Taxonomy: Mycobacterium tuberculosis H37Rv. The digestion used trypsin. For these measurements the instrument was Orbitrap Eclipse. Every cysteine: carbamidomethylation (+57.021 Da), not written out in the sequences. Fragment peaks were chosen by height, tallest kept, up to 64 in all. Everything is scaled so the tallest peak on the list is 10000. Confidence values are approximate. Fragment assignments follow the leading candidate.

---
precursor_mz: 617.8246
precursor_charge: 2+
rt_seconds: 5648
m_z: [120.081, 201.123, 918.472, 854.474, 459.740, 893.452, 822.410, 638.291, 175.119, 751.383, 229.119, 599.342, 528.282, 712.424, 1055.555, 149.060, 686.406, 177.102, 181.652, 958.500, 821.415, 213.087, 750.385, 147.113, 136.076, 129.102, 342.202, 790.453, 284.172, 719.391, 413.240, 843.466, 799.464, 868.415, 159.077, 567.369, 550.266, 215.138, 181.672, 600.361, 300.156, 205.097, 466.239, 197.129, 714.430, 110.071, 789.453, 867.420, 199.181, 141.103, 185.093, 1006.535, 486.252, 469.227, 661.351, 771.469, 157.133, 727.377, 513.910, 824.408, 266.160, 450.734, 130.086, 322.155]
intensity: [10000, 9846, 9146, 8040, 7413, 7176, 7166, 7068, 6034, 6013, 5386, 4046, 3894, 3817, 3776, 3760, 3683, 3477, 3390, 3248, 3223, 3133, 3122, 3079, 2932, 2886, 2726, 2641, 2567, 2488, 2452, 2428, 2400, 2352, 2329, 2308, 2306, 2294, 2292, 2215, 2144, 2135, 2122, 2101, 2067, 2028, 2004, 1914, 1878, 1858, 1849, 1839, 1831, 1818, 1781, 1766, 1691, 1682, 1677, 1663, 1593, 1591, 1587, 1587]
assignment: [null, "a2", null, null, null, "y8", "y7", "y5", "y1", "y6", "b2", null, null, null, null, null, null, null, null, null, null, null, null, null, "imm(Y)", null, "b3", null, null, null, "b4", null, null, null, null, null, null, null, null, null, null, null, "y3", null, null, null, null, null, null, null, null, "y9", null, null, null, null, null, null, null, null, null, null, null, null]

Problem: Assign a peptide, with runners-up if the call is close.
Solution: DLLAALGDQYR [secure]